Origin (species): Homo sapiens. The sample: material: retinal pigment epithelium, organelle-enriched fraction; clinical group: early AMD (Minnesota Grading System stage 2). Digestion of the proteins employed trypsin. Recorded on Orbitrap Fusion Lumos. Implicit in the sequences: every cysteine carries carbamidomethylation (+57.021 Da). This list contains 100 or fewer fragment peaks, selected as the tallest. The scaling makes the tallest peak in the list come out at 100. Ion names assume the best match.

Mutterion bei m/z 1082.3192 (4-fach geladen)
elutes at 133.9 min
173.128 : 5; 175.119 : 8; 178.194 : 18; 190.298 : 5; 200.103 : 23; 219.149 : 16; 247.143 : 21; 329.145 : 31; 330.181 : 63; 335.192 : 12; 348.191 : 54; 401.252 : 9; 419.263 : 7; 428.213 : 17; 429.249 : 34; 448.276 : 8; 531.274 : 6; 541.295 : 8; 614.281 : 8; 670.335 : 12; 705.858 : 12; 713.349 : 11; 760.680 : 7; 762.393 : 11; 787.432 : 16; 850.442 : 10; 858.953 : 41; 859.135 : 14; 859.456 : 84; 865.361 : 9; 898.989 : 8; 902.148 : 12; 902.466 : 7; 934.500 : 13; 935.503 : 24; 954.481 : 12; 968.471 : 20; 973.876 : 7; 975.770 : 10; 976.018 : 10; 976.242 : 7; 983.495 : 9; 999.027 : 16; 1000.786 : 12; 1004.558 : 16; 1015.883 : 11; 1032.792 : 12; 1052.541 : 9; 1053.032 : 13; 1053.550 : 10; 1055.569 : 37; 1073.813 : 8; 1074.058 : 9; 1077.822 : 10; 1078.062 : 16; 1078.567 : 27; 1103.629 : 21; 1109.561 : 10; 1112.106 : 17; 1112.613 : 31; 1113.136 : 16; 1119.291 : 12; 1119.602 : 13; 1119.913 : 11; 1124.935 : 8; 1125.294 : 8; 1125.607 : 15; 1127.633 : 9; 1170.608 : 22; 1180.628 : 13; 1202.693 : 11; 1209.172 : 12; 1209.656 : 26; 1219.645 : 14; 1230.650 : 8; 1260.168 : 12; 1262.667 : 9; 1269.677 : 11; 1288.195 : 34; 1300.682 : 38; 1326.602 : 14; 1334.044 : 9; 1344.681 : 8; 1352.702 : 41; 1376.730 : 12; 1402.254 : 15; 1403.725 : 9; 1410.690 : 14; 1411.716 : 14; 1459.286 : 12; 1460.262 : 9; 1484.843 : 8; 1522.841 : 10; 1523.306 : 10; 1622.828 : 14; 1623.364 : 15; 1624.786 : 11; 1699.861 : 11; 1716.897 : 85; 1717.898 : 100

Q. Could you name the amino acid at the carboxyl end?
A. It is arginine (R).

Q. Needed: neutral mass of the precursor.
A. Multiplying (m/z − 1.00728) by 4 gives a neutral mass of 4325.248 Da.

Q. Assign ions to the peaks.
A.
- 175.119: y1
- 200.103: b2
- 329.145: b3
- 428.213: b4
- 541.295: b5
- 670.335: b6
- 705.858: b13(2+)
- 762.393: b14(2+)
- 787.432: y21(3+)
- 859.135: y24(3+)
- 898.989: y16(2+)
- 902.148: y25(3+)
- 934.500: y17(2+)
- 954.481: b8
- 999.027: y18(2+)
- 1052.541: b20(2+)
- 1055.569: y19(2+)
- 1077.822: p-H2O(4+)
- 1078.062: p-NH3(4+)
- 1112.106: y20(2+)
- 1112.613: y20(2+)+i
- 1124.935: y32(3+)
- 1170.608: y33(3+)
- 1180.628: y21(2+)
- 1209.172: y22(2+)
- 1219.645: y34(3+)
- 1262.667: y35(3+)
- 1288.195: y24(2+)
- 1352.702: y25(2+)
- 1402.254: y26(2+)
- 1410.690: b13
- 1522.841: y29(2+)
- 1622.828: b15

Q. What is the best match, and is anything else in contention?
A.
  AQEVLEFHQSLGALVEGTGHLLEAHYARPEVVGQTSALLR - 99%